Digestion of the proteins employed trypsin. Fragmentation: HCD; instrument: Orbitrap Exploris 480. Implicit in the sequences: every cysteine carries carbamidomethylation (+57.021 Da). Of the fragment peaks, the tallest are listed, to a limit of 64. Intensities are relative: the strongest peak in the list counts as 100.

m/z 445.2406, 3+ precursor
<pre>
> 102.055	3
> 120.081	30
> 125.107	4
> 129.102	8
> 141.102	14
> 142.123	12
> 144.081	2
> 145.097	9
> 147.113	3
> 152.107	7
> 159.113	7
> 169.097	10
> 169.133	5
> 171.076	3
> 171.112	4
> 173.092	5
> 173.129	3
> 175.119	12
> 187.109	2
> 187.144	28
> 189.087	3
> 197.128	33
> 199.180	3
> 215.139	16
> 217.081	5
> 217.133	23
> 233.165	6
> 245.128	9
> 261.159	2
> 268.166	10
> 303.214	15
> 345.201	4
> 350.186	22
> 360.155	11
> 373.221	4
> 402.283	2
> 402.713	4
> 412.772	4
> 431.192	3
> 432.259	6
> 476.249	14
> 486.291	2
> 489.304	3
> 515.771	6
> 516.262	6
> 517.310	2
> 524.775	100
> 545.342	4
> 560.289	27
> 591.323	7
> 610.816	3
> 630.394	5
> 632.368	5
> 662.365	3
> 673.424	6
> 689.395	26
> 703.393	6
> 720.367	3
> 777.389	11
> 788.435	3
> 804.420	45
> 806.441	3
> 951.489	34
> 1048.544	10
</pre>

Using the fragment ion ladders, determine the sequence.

Precursor m/z = 445.2406, charge = 3+, neutral mass = 1332.700 Da.

y-ion series, C-terminus onward, starting at 19.018 (water plus a proton):
y1 175.119: +156.101 = R
y2 303.214: +128.095 = K
y3 432.259: +129.045 = E
y4 545.342: +113.083 = L/I
y5 632.368: +87.026 = S
y6 689.395: +57.027 = G
y7 804.420: +115.025 = D
y8 951.489: +147.069 = F
y9 1048.544: +97.055 = P
Interval from the last y ion to the full peptide (MH+): 285.16 = a gap that could be E + R, or V + W

Together the steps give {285.16}PFDGSLEKR, with each open stretch written as its mass. L is written for L/I.

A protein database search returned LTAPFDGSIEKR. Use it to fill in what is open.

LTA weighs 285.169, for the gap of 285.16.
Total: 1332.704 Da calculated, 1332.700 Da from the precursor.

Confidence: very high
Matched peaks:
* 102.055 = immonium E
* 120.081 = immonium F
* 141.102 = int. AP-CO
* 145.097 = int. TA-CO
* 169.097 = int. AP
* 173.092 = int. TA
* 175.119 = y1
* 187.144 = a2
* 197.128 = b2-H2O
* 215.139 = b2
* 217.133 = int. PF-CO
* 245.128 = int. PF
* 268.166 = b3-H2O
* 303.214 = y2
* 345.201 = y6 2+
* 350.186 = y9 3+
* 360.155 = int. PFD
* 402.713 = y7 2+
* 431.192 = int. APFD
* 432.259 = y3
* 476.249 = y8 2+
* 515.771 = y9-H2O 2+
* 516.262 = y9-NH3 2+
* 524.775 = y9 2+
* 545.342 = y4
* 560.289 = y10 2+
* 610.816 = y11 2+
* 632.368 = y5
* 689.395 = y6
* 804.420 = y7
* 951.489 = y8
* 1048.544 = y9